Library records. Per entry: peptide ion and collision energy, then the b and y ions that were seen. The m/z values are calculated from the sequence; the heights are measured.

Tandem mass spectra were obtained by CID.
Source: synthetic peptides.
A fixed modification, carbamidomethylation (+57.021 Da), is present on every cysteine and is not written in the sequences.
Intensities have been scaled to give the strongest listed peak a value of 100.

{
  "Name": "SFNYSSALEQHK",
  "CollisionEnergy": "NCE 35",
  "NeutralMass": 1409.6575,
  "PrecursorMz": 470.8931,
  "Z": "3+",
  "data": {"147.113": [2, "y1"], "235.108": [8, "b2"], "271.140": [1, "y4(2+)"], "284.172": [1, "y2"], "349.151": [1, "b3"], "363.201": [1, "y6(2+)"], "406.717": [3, "y7(2+)"], "412.230": [3, "y3"], "450.233": [13, "y8(2+)"], "512.214": [2, "b4"], "531.764": [8, "y9(2+)"], "541.273": [2, "y4"], "588.786": [100, "y10(2+)"], "599.246": [41, "b5"], "632.783": [1, "b11(2+)"], "654.357": [5, "y5"], "662.320": [4, "y11(2+)"], "686.278": [1, "b6"], "725.394": [1, "y6"], "757.315": [1, "b7"], "812.426": [1, "y7"], "870.399": [1, "b8"], "899.458": [1, "y8"], "999.442": [1, "b9"], "1127.500": [1, "b10"]}
}

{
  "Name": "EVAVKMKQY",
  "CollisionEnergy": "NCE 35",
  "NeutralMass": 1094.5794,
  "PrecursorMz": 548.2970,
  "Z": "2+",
  "data": {"182.081": [11, "y1"], "229.118": [17, "b2"], "264.163": [1, "b5(2+)"], "285.141": [1, "y4(2+)"], "300.155": [21, "b3"], "310.140": [24, "y2"], "349.189": [6, "y5(2+)"], "398.723": [24, "y6(2+)"], "399.224": [24, "b4"], "434.241": [77, "y7(2+)"], "438.235": [21, "y3"], "457.760": [70, "b8(2+)"], "483.776": [30, "y8(2+)"], "527.319": [6, "b5"], "569.275": [38, "y4"], "658.359": [20, "b6"], "697.370": [100, "y5"], "786.454": [55, "b7"], "796.439": [36, "y6"], "867.476": [71, "y7"], "914.513": [10, "b8"], "966.544": [1, "y8"]}
}

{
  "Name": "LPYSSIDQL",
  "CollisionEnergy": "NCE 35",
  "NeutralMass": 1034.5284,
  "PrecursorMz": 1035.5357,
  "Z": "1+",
  "data": {"374.207": [6, "b3"], "375.187": [2, "y3"], "461.239": [8, "b4"], "488.271": [2, "y4"], "548.271": [18, "b5"], "575.304": [3, "y5"], "661.356": [26, "b6"], "662.336": [12, "y6"], "776.383": [100, "b7"], "825.399": [9, "y7"], "904.441": [56, "b8"], "922.452": [29, "y8"]}
}

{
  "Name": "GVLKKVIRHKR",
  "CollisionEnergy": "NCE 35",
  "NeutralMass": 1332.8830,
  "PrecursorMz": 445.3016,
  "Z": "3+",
  "data": {"152.111": [1, "y2(2+)"], "157.097": [6, "b2"], "175.119": [23, "y1"], "199.642": [2, "b4(2+)"], "263.689": [3, "b5(2+)"], "270.181": [2, "b3"], "298.691": [3, "y4(2+)"], "303.214": [7, "y2"], "313.223": [1, "b6(2+)"], "398.276": [9, "b4"], "404.767": [21, "y6(2+)"], "440.273": [6, "y3"], "468.814": [39, "y7(2+)"], "516.345": [19, "b9(2+)"], "532.862": [45, "y8(2+)"], "580.393": [36, "b10(2+)"], "589.404": [100, "y9(2+)"], "596.374": [2, "y4"], "625.440": [5, "b6"], "738.524": [1, "b7"], "894.625": [1, "b8"], "1031.684": [2, "b9"]}
}

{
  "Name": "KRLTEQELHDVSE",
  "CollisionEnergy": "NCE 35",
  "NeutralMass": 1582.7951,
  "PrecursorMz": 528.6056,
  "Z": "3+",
  "data": {"148.060": [1, "y1"], "235.092": [28, "y2"], "250.171": [1, "b4(2+)"], "285.203": [1, "b2"], "314.692": [2, "b5(2+)"], "334.161": [1, "y3"], "350.169": [1, "y6(2+)"], "378.722": [2, "b6(2+)"], "398.287": [1, "b3"], "443.243": [3, "b7(2+)"], "449.188": [1, "y4"], "478.720": [2, "y8(2+)"], "499.335": [2, "b4"], "499.785": [2, "b8(2+)"], "543.241": [1, "y9(2+)"], "568.315": [9, "b9(2+)"], "586.247": [2, "y5"], "625.828": [22, "b10(2+)"], "628.378": [3, "b5"], "650.307": [1, "y11(2+)"], "675.362": [100, "b11(2+)"], "699.331": [2, "y6"], "718.878": [55, "b12(2+)"], "728.357": [5, "y12(2+)"], "756.436": [1, "b6"], "828.373": [2, "y7"], "885.479": [1, "b7"], "956.432": [1, "y8"], "998.563": [1, "b8"], "1085.475": [1, "y9"], "1135.622": [1, "b9"], "1186.522": [1, "y10"], "1250.649": [1, "b10"], "1299.606": [1, "y11"]}
}

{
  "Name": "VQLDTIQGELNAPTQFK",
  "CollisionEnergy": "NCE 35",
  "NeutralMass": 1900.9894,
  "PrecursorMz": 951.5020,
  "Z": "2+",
  "data": {"294.181": [4, "y2"], "341.218": [3, "b3"], "422.240": [3, "y3"], "456.245": [5, "b4"], "459.756": [1, "y8(2+)"], "523.287": [3, "y4"], "524.277": [2, "y9(2+)"], "552.788": [1, "y10(2+)"], "557.293": [4, "b5"], "616.817": [1, "y11(2+)"], "620.340": [100, "y5"], "670.377": [17, "b6"], "673.359": [2, "y12(2+)"], "691.377": [42, "y6"], "723.883": [1, "y13(2+)"], "781.396": [7, "y14(2+)"], "798.436": [16, "b7"], "805.420": [36, "y7"], "837.938": [10, "y15(2+)"], "855.457": [4, "b8"], "901.968": [3, "y16(2+)"], "918.504": [31, "y8"], "984.500": [14, "b9"], "1047.547": [11, "y9"], "1097.584": [15, "b10"], "1104.568": [75, "y10"], "1211.627": [18, "b11"], "1232.627": [54, "y11"], "1282.664": [60, "b12"], "1345.711": [12, "y12"], "1379.717": [1, "b13"], "1446.759": [9, "y13"], "1480.764": [2, "b14"], "1561.786": [9, "y14"], "1608.823": [7, "b15"], "1674.870": [7, "y15"], "1755.891": [4, "b16"]}
}

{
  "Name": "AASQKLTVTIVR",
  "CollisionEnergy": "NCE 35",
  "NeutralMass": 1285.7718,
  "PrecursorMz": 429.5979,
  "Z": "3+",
  "data": {"143.081": [14, "b2"], "175.119": [7, "y1"], "194.139": [1, "y3(2+)"], "230.114": [2, "b3"], "244.663": [22, "y4(2+)"], "274.187": [26, "y2"], "294.197": [16, "y5(2+)"], "300.179": [7, "b6(2+)"], "350.703": [29, "b7(2+)"], "358.172": [60, "b4"], "387.271": [29, "y3"], "400.237": [26, "b8(2+)"], "401.263": [20, "y7(2+)"], "450.761": [8, "b9(2+)"], "465.311": [12, "y8(2+)"], "486.267": [5, "b5"], "488.319": [65, "y4"], "507.303": [11, "b10(2+)"], "556.837": [5, "b11(2+)"], "572.856": [100, "y10(2+)"], "587.388": [27, "y5"], "599.351": [7, "b6"], "608.375": [5, "y11(2+)"], "688.435": [4, "y6"], "700.399": [13, "b7"], "799.467": [11, "b8"], "801.519": [1, "y7"]}
}

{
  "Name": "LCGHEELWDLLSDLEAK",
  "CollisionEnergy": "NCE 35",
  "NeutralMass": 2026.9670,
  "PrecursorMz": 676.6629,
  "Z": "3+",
  "data": {"218.150": [3, "y2"], "274.122": [1, "b2"], "288.155": [1, "y5(2+)"], "299.126": [1, "b5(2+)"], "331.143": [1, "b3"], "331.671": [1, "y6(2+)"], "347.193": [4, "y3"], "363.647": [1, "b6(2+)"], "388.213": [2, "y7(2+)"], "420.189": [1, "b7(2+)"], "444.755": [4, "y8(2+)"], "460.277": [6, "y4"], "468.202": [1, "b4"], "502.269": [2, "y9(2+)"], "575.304": [26, "y5"], "595.309": [7, "y10(2+)"], "597.245": [2, "b5"], "627.285": [44, "b10(2+)"], "662.336": [100, "y6"], "683.827": [17, "b11(2+)"], "716.372": [1, "y12(2+)"], "726.288": [4, "b6"], "727.343": [23, "b12(2+)"], "775.420": [64, "y7"], "780.893": [1, "y13(2+)"], "784.856": [12, "b13(2+)"], "839.372": [11, "b7"], "841.398": [13, "b14(2+)"], "849.423": [2, "y14(2+)"], "877.933": [2, "y15(2+)"], "888.504": [15, "y8"], "941.438": [12, "b16(2+)"], "957.949": [1, "y16(2+)"], "1003.531": [15, "y9"], "1025.451": [6, "b8"], "1140.478": [11, "b9"], "1189.610": [1, "y10"], "1253.562": [5, "b10"], "1302.694": [1, "y11"], "1366.646": [1, "b11"], "1431.737": [1, "y12"], "1453.678": [1, "b12"], "1568.705": [1, "b13"], "1697.838": [1, "y14"]}
}

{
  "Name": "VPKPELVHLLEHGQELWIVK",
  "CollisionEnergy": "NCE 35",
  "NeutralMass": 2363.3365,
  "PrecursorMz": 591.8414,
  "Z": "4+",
  "data": {"180.136": [1, "y3(2+)"], "197.128": [1, "b2"], "246.181": [2, "y2"], "273.176": [1, "y4(2+)"], "276.163": [1, "b5(2+)"], "325.223": [3, "b3"], "359.265": [1, "y3"], "370.542": [2, "y9(3+)"], "376.238": [2, "b10(3+)"], "382.239": [2, "b7(2+)"], "394.239": [2, "y6(2+)"], "413.556": [1, "y10(3+)"], "419.252": [1, "b11(3+)"], "422.276": [1, "b4"], "450.769": [11, "b8(2+)"], "458.269": [5, "y7(2+)"], "464.938": [8, "b12(3+)"], "483.945": [10, "b13(3+)"], "486.779": [4, "y8(2+)"], "507.311": [7, "b9(2+)"], "526.631": [8, "b14(3+)"], "534.631": [26, "y13(3+)"], "545.345": [9, "y4"], "551.319": [4, "b5"], "555.309": [7, "y9(2+)"], "563.853": [13, "b10(2+)"], "567.654": [100, "y14(3+)"], "569.646": [11, "b15(3+)"], "605.349": [6, "y15(3+)"], "607.340": [3, "b16(3+)"], "619.830": [2, "y10(2+)"], "628.374": [6, "b11(2+)"], "648.363": [3, "y16(3+)"], "658.429": [6, "y5"], "664.403": [5, "b6"], "669.367": [7, "b17(3+)"], "676.372": [11, "y11(2+)"], "680.714": [54, "y17(3+)"], "696.904": [12, "b12(2+)"], "707.061": [7, "b18(3+)"], "723.412": [20, "y18(3+)"], "725.414": [5, "b13(2+)"], "732.914": [12, "y12(2+)"], "755.763": [36, "y19(3+)"], "763.471": [7, "b7"], "787.471": [45, "y6"], "789.444": [4, "b14(2+)"], "801.444": [15, "y13(2+)"], "850.978": [2, "y14(2+)"], "853.965": [2, "b15(2+)"], "900.530": [1, "b8"], "907.520": [2, "y15(2+)"], "910.507": [6, "b16(2+)"], "915.530": [3, "y7"], "972.041": [3, "y16(2+)"], "972.551": [5, "y8"], "1003.547": [8, "b17(2+)"], "1013.614": [1, "b9"], "1060.089": [3, "b18(2+)"], "1084.615": [1, "y18(2+)"], "1109.610": [1, "y9"], "1109.623": [1, "b19(2+)"], "1126.698": [1, "b10"], "1238.653": [1, "y10"], "1255.741": [1, "b11"], "1351.737": [1, "y11"]}
}

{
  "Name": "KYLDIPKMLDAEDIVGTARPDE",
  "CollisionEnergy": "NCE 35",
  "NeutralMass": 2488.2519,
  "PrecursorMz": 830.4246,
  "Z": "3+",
  "data": {"263.087": [1, "y2"], "292.166": [3, "b2"], "294.143": [1, "y5(2+)"], "317.184": [1, "b5(2+)"], "360.140": [13, "y3"], "373.177": [6, "y7(2+)"], "405.250": [3, "b3"], "479.254": [3, "y9(2+)"], "495.278": [2, "b8(2+)"], "516.241": [13, "y4"], "520.277": [9, "b4"], "587.278": [15, "y5"], "601.288": [11, "y11(2+)"], "609.334": [15, "b10(2+)"], "633.361": [38, "b5"], "688.326": [35, "y6"], "694.320": [16, "y13(2+)"], "709.373": [31, "b12(2+)"], "730.413": [32, "b6"], "745.348": [100, "y7"], "750.862": [11, "y14(2+)"], "766.887": [48, "b13(2+)"], "816.383": [22, "y15(2+)"], "823.429": [4, "b14(2+)"], "844.416": [47, "y8"], "858.508": [13, "b7"], "872.963": [80, "b15(2+)"], "880.430": [9, "y16(2+)"], "901.474": [25, "b16(2+)"], "928.957": [23, "y17(2+)"], "951.998": [22, "b17(2+)"], "957.500": [21, "y9"], "985.499": [28, "y18(2+)"], "987.516": [26, "b18(2+)"], "989.549": [14, "b8"], "1065.567": [71, "b19(2+)"], "1072.527": [16, "y10"], "1099.554": [13, "y20(2+)"], "1102.633": [18, "b9"], "1171.607": [54, "b21(2+)"], "1181.086": [60, "y21(2+)"], "1201.570": [10, "y11"], "1217.660": [7, "b10"], "1272.607": [5, "y12"], "1288.697": [5, "b11"], "1387.634": [2, "y13"], "1417.740": [5, "b12"], "1532.766": [1, "b13"], "1631.758": [1, "y15"], "1856.906": [1, "y17"]}
}

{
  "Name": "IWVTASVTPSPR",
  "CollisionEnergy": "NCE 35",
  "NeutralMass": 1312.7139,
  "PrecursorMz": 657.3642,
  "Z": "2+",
  "data": {"272.172": [11, "y2"], "300.171": [31, "b2"], "359.204": [4, "y3"], "372.206": [1, "y7(2+)"], "399.239": [14, "b3"], "456.257": [88, "y4"], "458.248": [3, "y9(2+)"], "500.287": [6, "b4"], "507.783": [5, "y10(2+)"], "557.304": [100, "y5"], "571.324": [24, "b5"], "600.822": [4, "y11(2+)"], "743.405": [54, "y7"], "757.424": [29, "b7"], "814.442": [18, "y8"], "858.472": [26, "b8"], "915.489": [43, "y9"], "955.525": [1, "b9"], "1014.558": [51, "y10"], "1042.557": [4, "b10"], "1139.609": [1, "b11"], "1200.637": [1, "y11"]}
}

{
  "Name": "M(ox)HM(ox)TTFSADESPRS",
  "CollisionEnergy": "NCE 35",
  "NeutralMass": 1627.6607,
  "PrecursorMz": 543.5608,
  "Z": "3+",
  "data": {"180.106": [1, "y3(2+)"], "223.622": [1, "y4(2+)"], "262.151": [3, "y2"], "267.096": [1, "b4(2+)"], "285.102": [1, "b2"], "288.143": [2, "y5(2+)"], "317.620": [4, "b5(2+)"], "345.656": [14, "y6(2+)"], "359.204": [54, "y3"], "381.175": [15, "y7(2+)"], "391.154": [12, "b6(2+)"], "424.691": [28, "y8(2+)"], "432.137": [1, "b3"], "434.670": [25, "b7(2+)"], "446.236": [100, "y4"], "470.189": [64, "b8(2+)"], "498.225": [14, "y9(2+)"], "527.702": [58, "b9(2+)"], "533.185": [3, "b4"], "548.749": [1, "y10(2+)"], "575.278": [51, "y5"], "592.223": [82, "b10(2+)"], "599.273": [1, "y11(2+)"], "634.232": [14, "b5"], "635.739": [44, "b11(2+)"], "684.266": [3, "b12(2+)"], "690.305": [96, "y6"], "741.320": [1, "y13(2+)"], "761.342": [20, "y7"], "762.316": [14, "b13(2+)"], "781.301": [25, "b6"], "848.374": [16, "y8"], "868.333": [15, "b7"], "939.370": [11, "b8"], "995.443": [2, "y9"], "1054.397": [3, "b9"], "1096.491": [1, "y10"], "1183.439": [1, "b10"], "1270.471": [1, "b11"]}
}